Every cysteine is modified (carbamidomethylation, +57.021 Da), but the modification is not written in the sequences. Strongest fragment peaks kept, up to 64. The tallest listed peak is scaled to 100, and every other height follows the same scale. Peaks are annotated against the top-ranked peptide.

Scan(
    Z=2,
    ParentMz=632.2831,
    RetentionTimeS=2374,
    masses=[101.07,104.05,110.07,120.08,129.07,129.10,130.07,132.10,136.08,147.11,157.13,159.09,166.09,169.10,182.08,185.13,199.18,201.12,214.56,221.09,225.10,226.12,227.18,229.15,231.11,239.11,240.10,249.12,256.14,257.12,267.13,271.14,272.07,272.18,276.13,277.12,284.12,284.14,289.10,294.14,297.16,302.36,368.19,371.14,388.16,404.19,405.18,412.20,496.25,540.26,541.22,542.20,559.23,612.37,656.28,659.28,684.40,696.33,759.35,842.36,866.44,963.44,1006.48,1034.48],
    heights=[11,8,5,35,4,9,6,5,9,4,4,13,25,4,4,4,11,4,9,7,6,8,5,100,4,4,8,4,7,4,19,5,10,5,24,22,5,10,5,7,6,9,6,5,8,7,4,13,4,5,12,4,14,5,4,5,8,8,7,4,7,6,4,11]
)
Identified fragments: 166.09 (y1 +F); 294.14 (y2 +Q); 289.10 (b2 +QC); 388.16 (b3 +V); 559.23 (b5 +GN); 656.28 (b6 +P); 842.36 (b7 +W); 276.13 (y2-H2O); 277.12 (y2-NH3); 404.19 (y3-H2O); 405.18 (y3-NH3); 272.07 (b2-NH3); 371.14 (b3-NH3); 541.22 (b5-H2O); 542.20 (b5-NH3); 101.07 (a1); 271.14 (internal-VGN); 368.19 (internal-VGNP); 412.20 (internal-PWQ); 540.26 (internal-PWQQ); 120.08 (imm(F)); 159.09 (imm(W))
Proposed sequence: QCVGNPWQQF (confident)
PTMs: only the fixed ones; Theoretical neutral mass: 1262.5502 Da; Bond coverage: 7 of 9; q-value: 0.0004; Neutral mass: 1262.552 Da

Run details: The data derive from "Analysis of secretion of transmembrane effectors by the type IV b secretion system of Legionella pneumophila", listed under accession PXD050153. Material from Legionella pneumophila was analysed. Digest: trypsin. MS2 spectra: HCD, acquired on Q Exactive.